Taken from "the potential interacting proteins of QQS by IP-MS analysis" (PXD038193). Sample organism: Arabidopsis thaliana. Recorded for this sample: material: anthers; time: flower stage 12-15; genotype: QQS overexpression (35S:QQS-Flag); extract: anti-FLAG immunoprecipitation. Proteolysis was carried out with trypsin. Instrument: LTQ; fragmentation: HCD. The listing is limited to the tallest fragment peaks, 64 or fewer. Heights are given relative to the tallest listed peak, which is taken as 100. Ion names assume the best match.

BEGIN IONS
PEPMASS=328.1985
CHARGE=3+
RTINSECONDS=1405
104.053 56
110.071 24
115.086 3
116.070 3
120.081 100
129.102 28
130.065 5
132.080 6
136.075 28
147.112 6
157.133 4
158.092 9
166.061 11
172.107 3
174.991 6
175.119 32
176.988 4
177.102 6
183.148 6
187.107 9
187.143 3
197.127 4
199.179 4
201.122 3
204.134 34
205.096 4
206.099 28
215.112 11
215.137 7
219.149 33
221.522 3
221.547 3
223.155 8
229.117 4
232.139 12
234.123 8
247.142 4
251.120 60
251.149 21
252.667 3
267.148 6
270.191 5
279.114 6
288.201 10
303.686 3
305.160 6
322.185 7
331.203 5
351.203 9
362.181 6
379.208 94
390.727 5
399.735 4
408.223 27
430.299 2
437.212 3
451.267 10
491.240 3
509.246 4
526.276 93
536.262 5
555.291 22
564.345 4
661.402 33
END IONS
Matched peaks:
- 661.402: y5
- 175.119: y1
- 136.075: Y immonium
- 110.071: H immonium
- 251.149: b2
- 451.267: y3
- 288.201: y2
- 158.092: y1-NH3
- 223.155: a2
- 322.185: b3
- 331.203: y5++
- 270.191: y2-H2O
- 564.345: y4
Matches:
  IHAPLYLR | 99%
Calculated monoisotopic mass: 981.5760 Da | Intensity explained: 20% | Bond coverage: 6 of 7 | Protein: Enhanced disease susceptibility 1 (C24_LOCUS15022, A0A5S9XJM8) | Taxon: Arabidopsis thaliana | Observed mass: 981.574 Da | Order not fixed by the main ion series: I1-H2